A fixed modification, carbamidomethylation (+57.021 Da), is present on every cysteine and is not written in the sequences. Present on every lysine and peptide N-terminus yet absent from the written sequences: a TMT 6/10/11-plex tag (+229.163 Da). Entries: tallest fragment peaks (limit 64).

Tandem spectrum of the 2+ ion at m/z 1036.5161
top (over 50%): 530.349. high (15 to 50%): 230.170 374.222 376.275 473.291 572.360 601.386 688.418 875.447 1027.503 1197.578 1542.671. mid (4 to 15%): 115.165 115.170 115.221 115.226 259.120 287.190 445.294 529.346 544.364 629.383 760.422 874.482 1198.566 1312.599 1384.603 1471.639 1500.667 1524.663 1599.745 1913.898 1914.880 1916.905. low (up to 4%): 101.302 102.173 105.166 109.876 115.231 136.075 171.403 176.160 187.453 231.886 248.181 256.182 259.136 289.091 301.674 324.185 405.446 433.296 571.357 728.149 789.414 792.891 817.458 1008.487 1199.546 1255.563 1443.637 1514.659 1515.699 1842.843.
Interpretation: GSVVGMDCYGESAPGK (99%)
Modifications: only the fixed ones; Precursor mass error: +2.7 ppm; Explained intensity: 77%; Bond coverage: 14 of 15; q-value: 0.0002; Protein: Transketolase (tkt, A0A6P1ZK50); Residues: 632-647; Taxon: Oceanidesulfovibrio marinus; Order not shown by the fragments: C8-Y9
Annotated peaks: {"y(1)": 376.275, "y(2)": 433.296, "y(3)": 530.349, "y(4)": 601.386, "y(5)": 688.418, "y(6)": 817.458, "y(7)": 874.482, "y(9)": 1197.578, "y(10)": 1312.599, "y(11)": 1443.637, "y(12)": 1500.667, "y(13)": 1599.745, "b(1)": 287.190, "b(2)": 374.222, "b(3)": 473.291, "b(4)": 572.360, "b(5)": 629.383, "b(6)": 760.422, "b(7)": 875.447, "b(10)": 1255.563, "b(11)": 1384.603, "b(12)": 1471.639, "b(13)": 1542.671, "b(13)-H2O": 1524.663, "a(3)": 445.294, "a(4)": 544.364, "prec-H2O(2+)": 1027.503, "immonium Y": 136.075, "intact tag": 230.170}

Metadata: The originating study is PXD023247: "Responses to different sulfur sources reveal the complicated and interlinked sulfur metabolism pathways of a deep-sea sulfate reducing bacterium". The origin of the sample is Oceanidesulfovibrio marinus. The sample: run type: fraction series; strain: CS1; material: cells. Proteins were subjected to digestion with trypsin. Instrument used: Q Exactive Plus. Fragmentation used: HCD.